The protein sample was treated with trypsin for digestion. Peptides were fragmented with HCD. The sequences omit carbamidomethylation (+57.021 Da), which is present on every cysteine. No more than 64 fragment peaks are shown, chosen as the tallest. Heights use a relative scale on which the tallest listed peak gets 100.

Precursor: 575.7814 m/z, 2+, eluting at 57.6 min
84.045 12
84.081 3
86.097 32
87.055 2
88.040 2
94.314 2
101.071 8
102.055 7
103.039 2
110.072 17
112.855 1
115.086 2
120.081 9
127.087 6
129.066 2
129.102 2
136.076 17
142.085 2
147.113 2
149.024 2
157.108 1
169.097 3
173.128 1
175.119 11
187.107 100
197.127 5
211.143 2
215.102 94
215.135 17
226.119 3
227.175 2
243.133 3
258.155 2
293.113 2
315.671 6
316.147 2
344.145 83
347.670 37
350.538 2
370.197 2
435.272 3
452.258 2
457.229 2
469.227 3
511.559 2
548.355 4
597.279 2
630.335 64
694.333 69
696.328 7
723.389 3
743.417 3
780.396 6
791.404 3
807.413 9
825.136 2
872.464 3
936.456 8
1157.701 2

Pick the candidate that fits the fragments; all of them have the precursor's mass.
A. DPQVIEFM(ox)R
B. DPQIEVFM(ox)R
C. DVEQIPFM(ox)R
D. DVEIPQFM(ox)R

Answer: D

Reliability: 99%
Labelled peaks: y(1) (175.119), y(3) (469.227), y(4) (597.279), y(5) (694.333), y(5)^2 (347.670), y(6) (807.413), y(7) (936.456), b(2) (215.102), b(3) (344.145), b(4) (457.229), y(1)-H2O (157.108), y(2)-CH4SO (258.155), y(5)-CH4SO (630.335), y(5)-CH4SO^2 (315.671), y(6)-CH4SO (743.417), y(7)-CH4SO (872.464), a(1) (88.040), a(2) (187.107), a(3) (316.147), int IP (211.143), int PQ (226.119), int EI (243.133), Imm-E-H2O (84.045), Imm-L/I (86.097), Imm-Q (101.071), Imm-E (102.055), Imm-F (120.081)